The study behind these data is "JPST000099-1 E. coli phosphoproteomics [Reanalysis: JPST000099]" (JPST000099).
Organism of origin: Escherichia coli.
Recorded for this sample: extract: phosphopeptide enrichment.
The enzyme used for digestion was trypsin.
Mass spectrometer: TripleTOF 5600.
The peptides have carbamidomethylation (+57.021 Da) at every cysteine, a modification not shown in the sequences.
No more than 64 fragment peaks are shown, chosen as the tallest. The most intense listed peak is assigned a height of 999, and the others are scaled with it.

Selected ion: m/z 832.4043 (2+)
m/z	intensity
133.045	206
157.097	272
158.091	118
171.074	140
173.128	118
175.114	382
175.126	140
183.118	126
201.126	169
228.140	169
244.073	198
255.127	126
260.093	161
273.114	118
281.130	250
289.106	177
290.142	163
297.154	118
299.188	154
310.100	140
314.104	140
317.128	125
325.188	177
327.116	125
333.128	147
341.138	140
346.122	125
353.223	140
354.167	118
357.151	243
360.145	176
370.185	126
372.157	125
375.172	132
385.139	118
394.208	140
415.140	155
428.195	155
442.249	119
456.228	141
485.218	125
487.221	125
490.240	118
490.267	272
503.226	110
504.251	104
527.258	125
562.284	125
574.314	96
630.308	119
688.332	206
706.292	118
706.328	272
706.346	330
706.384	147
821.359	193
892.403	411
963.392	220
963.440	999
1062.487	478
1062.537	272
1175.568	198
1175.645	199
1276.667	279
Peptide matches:
1. VGACTLVAADSETVDR (firm, 99%)
Modified residues: only the fixed ones
Calculated monoisotopic mass: 1662.7883 Da
Share of listed intensity explained: 32%
Backbone bonds with an ion: 9 of 15
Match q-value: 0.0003
Protein match: Aspartate aminotransferase (aspC, P00509)
Organism: Escherichia coli
Residues whose order the peaks leave open: V1-G2, A3-T5, S11-E12, T13-V14, D15-R16
Peak labels: [(963.44, "y(9)"), (1062.49, "y(10)"), (892.40, "y(8)"), (157.10, "b(2)"), (490.27, "y(4)"), (706.33, "y(6)"), (688.33, "y(6)-H2O"), (1175.57, "y(11)"), (821.36, "y(7)"), (290.14, "y(2)"), (630.31, "y(12)-NH3++"), (158.09, "y(1)-NH3"), (273.11, "y(2)-NH3")]